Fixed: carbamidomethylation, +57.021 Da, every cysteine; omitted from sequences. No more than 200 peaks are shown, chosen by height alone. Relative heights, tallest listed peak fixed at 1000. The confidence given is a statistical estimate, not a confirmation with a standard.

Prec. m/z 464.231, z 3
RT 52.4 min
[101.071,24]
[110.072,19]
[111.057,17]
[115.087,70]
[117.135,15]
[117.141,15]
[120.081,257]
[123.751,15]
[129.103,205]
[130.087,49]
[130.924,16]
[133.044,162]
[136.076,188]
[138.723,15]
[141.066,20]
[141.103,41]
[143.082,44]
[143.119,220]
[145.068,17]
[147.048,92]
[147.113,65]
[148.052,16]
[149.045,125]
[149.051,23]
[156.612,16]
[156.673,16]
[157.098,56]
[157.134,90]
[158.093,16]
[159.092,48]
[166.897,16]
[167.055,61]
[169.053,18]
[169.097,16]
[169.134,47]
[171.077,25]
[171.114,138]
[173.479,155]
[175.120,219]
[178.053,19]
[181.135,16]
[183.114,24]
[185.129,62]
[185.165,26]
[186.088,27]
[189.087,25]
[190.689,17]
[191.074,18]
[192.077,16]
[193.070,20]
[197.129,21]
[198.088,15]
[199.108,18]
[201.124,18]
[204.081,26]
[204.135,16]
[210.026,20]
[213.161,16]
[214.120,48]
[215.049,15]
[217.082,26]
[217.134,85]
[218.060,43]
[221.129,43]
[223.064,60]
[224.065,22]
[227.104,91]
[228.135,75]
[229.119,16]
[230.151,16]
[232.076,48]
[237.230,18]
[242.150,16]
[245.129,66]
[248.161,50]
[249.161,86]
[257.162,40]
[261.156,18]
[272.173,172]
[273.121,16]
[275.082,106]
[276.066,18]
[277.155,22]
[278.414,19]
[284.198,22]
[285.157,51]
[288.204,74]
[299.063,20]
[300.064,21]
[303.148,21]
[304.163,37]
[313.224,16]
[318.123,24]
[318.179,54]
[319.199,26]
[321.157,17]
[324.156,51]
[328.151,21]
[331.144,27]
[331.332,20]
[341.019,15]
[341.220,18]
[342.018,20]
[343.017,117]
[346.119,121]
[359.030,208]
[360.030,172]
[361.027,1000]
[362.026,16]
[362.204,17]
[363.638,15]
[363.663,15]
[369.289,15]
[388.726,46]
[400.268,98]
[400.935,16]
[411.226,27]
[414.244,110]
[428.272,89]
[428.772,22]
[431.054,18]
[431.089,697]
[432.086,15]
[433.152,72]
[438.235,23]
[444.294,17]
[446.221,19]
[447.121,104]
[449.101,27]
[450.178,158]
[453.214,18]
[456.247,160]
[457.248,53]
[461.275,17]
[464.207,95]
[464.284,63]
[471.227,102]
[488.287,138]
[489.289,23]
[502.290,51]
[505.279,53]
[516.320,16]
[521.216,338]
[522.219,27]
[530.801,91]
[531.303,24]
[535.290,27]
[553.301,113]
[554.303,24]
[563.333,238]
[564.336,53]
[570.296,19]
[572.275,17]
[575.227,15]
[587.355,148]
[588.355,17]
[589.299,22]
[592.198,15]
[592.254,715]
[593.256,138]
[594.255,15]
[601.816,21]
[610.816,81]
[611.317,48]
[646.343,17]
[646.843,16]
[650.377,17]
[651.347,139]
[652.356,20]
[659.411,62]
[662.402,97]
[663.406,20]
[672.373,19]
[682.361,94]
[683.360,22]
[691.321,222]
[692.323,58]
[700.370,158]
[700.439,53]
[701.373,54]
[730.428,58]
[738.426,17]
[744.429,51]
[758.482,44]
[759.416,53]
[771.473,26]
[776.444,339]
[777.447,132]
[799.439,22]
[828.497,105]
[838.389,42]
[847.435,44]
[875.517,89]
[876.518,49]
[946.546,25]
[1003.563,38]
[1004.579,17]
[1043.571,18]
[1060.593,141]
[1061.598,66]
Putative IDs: {"KTPEPFVAACDR": "confident"}
Elemental formula: C60H95N17O19S
Source protein: HTH OST-type domain-containing protein (DVU_0091, Q72FX2)
Neutral mass: 1389.671 Da
Annotated peaks: 175.120 [y1] | 450.178 [y3] | 521.216 [y4] | 592.254 [y5] | 691.321 [y6] | 838.389 [y7] | 230.151 [b2] | 456.247 [b4] | 553.301 [b5] | 277.155 [b5++] | 700.370 [b6] | 799.439 [b7] | 158.093 [y1-NH3] | 273.121 [y2-NH3] | 433.152 [y3-NH3] | 217.082 [y3-NH3++] | 575.227 [y5-NH3] | 438.235 [b4-H2O] | 535.290 [b5-H2O] | 682.361 [b6-H2O] | 672.373 [a6] | 242.150 [int(VAA)] | 324.156 [int(PEP)] | 328.151 [int(TPE)] | 471.227 [int(PEPF)] | 570.296 [int(PEPFV)] | 120.081 [F immonium] | 133.044 [C(cam) immonium] | 457.248 [b4 isotope] | 522.219 [y4 isotope] | 554.303 [b5 isotope] | 593.256 [y5 isotope] | 594.255 [y5 2nd isotope] | 683.360 [b6-H2O isotope] | 692.323 [y6 isotope] | 701.373 [b6 isotope]

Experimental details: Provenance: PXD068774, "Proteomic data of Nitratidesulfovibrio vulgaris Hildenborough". Taxon: Nitratidesulfovibrio vulgaris str. Hildenborough. Conditions of this sample: strain: Hildenborough DSM 644; material: whole cell pellet; treatment: no sulfamethoxazole; dose: 0 µM; medium: hydrogen, acetate, sulfate; time: day 31, late stationary phase; extract: tryptic digest of crude extract. Protein digestion was performed with trypsin. How were the spectra acquired? On Orbitrap Fusion, using HCD.